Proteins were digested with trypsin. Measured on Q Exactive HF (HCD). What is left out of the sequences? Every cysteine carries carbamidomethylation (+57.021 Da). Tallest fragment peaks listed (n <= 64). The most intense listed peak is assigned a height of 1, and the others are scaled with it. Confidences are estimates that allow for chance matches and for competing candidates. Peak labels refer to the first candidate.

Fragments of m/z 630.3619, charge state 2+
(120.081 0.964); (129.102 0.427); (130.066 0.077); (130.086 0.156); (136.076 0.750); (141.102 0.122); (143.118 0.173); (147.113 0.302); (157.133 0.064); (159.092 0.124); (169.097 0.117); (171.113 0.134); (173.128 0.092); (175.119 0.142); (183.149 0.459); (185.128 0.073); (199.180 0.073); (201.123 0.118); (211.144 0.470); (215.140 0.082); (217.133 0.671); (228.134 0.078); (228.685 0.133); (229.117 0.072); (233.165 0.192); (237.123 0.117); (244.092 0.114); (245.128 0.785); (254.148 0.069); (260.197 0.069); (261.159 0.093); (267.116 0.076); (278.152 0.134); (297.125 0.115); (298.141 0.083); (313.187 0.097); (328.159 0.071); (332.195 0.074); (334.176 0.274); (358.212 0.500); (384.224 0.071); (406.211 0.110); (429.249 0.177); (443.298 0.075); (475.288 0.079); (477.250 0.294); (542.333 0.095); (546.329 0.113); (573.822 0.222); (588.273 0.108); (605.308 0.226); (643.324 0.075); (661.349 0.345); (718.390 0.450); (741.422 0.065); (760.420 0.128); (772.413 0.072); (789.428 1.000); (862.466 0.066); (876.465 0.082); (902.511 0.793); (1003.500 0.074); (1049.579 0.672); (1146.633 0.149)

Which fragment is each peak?
120.081 F immonium; 129.102 y1-H2O; 130.086 y1-NH3; 147.113 y1; 157.133 internal-IA-CO; 183.149 a2; 185.128 internal-IA; 211.144 b2; 217.133 internal-PF-CO; 233.165 internal-FI-CO; 245.128 internal-PF; 261.159 internal-FI; 278.152 y2; 313.187 internal-ALQ; 328.159 internal-QAQ; 332.195 internal-FIA; 358.212 b3; 384.224 internal-ALQA; 406.211 y3; 429.249 internal-PFIA; 477.250 y4; 542.333 b5; 573.822 y10++; 605.308 y5; 718.390 y6; 789.428 y7; 902.511 y8; 1049.579 y9; 1146.633 y10

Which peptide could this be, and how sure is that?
{"LPFIALQAQMK": 0.99}